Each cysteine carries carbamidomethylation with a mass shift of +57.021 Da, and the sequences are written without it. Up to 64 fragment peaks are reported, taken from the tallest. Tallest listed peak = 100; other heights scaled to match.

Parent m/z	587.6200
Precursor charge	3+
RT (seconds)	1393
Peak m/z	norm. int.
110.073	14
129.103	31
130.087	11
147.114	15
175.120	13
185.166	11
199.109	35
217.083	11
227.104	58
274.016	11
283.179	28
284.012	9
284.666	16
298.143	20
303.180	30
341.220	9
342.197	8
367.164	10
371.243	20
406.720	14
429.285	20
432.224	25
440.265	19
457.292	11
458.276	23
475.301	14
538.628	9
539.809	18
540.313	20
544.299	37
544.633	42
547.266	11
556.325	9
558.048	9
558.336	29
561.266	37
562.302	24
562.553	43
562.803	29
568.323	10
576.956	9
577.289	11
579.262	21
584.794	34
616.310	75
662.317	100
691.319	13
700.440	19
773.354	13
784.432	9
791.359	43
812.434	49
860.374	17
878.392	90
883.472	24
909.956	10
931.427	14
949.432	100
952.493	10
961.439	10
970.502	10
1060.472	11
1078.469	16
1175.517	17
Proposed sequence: RTLSQPEASETEEQR (fairly confident)
Modified residues: none
Error: +2.6 ppm
Intensity explained: 57%
Organism: Homo sapiens
Precursor neutral mass: 1759.838 Da
Residues the ladder does not order: R1-L3
Assigned peaks:
ion	m/z
y1	175.120
y2	303.180
y3	432.224
y4	561.266
y5	662.317
y6	791.359
y7	878.392
y8	949.432
y9	1078.469
y10	1175.517
b3	371.243
b4	458.276
b6²⁺	342.197
b7	812.434
b7²⁺	406.720
b8	883.472
b9	970.502
y6-H2O	773.354
y7-H2O	860.374
y8-H2O	931.427
y9-H2O	1060.472
y10-H2O²⁺	579.262
b4-H2O	440.265
b5-H2O	568.323
b5-H2O²⁺	284.666
b9-H2O	952.493
a7	784.432
internal PE-CO	199.109
internal SE	217.083
internal PE	227.104
internal PEA	298.143

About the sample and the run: Material from Homo sapiens was analysed. The fragments were produced by HCD.